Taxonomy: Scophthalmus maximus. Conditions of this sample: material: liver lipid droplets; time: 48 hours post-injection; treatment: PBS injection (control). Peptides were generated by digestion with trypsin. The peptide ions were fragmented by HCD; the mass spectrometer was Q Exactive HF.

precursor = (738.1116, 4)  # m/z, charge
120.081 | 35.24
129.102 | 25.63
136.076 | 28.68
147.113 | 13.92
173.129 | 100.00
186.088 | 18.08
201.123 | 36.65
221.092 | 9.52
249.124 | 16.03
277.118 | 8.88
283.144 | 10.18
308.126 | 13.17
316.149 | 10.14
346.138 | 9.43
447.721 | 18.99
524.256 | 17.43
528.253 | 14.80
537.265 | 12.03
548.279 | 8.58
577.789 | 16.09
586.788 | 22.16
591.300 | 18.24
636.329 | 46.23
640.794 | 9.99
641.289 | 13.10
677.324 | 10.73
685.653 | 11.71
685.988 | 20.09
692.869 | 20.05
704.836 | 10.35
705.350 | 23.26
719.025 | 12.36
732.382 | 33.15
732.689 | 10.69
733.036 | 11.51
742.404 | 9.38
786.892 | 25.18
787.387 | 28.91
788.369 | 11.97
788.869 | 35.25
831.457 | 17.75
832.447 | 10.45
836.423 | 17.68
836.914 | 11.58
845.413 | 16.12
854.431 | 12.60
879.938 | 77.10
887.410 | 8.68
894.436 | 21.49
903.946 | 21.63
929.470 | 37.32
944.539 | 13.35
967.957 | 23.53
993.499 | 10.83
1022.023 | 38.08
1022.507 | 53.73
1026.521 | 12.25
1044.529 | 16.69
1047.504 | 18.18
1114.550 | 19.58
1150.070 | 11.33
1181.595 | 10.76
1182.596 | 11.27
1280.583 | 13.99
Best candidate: TVDTFSAGQGQVSVYLDHPDGTREELK
Match confidence: firm
Modified residues: none
Elemental formula: C127H197N35O46
Mass error: +0.7 ppm
Matched intensity: 50%
Organism: Scophthalmus maximus
Peptide ends: one end was not made by the enzyme
Residues whose order the peaks leave open: T1-V2, T4-S6, G8-Q9, L16-D17, P19-D20, G21-L26
Explained peaks: 173.129 a2; 879.938 y15^2+; 1022.023 y18^2+; 929.470 y16^2+; 201.123 b2; 120.081 imm(F); 787.387 y13^2+ M+1; 136.076 imm(Y); 129.102 y1-18; 786.892 y13^2+; 705.350 y12^2+; 1114.550 y20^2+; 591.300 y10^2+; 186.088 int(GQ); 836.423 y14^2+; 1044.529 y9; 249.124 int(TF); 147.113 y1; 1026.521 y9-18; 1150.070 y21^2+; 1182.596 y10 M+1; 993.499 y17^2+; 1181.595 y10; 832.447 y7; 316.149 b3